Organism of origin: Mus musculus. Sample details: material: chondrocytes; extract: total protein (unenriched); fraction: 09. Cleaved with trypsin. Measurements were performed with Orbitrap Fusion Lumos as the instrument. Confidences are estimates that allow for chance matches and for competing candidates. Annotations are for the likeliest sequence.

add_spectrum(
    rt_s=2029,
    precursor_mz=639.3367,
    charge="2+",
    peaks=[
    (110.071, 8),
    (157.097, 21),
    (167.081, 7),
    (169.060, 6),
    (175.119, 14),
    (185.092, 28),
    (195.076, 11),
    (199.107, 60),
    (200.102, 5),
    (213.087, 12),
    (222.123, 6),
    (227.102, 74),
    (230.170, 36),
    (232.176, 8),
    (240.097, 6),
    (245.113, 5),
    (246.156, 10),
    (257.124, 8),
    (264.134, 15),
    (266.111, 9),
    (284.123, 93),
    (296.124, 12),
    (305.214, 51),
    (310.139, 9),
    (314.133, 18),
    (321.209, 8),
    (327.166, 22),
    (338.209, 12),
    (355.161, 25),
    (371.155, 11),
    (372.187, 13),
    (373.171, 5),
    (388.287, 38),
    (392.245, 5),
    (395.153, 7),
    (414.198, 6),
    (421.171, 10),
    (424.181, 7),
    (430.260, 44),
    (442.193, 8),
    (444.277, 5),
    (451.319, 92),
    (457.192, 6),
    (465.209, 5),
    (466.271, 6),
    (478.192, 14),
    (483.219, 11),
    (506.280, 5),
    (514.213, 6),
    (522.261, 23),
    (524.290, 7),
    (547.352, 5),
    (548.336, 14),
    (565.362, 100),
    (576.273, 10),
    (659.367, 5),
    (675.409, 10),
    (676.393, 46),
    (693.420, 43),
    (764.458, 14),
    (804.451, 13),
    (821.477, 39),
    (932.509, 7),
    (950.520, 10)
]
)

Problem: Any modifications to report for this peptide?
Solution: Yes, acetylation on the N-terminus and a TMTpro tag on K9.

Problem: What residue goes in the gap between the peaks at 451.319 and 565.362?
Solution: They sit 114.043 apart, and that matches asparagine (N) (residue mass 114.043).

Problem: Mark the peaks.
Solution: 451.319 is y1, 565.362 is y2, 693.420 is y3, 764.458 is y4, 821.477 is y5, 950.520 is y6, 524.290 is y7++, 457.192 is b4, 514.213 is b5, 547.352 is y2-H2O, 548.336 is y2-NH3, 675.409 is y3-H2O, 676.393 is y3-NH3, 804.451 is y5-NH3, 932.509 is y6-H2O, 213.087 is b2-H2O, 310.139 is b3-H2O, 257.124 is GAQ internal, 266.111 is PEG-H2O internal, 284.123 is PEG internal, 296.124 is SPE-H2O internal, 314.133 is SPE internal, 355.161 is PEGA internal, 371.155 is SPEG internal, 483.219 is PEGAQ internal, 305.214 is whole tag

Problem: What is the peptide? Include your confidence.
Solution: [+42.0106]-TSPEGAQNK[+304.2071]
ID confidence: 0.99
Close rivals: none found

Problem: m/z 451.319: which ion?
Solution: m/z 451.319, ion y1, the last residue (K), charge 1+.

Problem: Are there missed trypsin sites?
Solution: Missed sites: 0.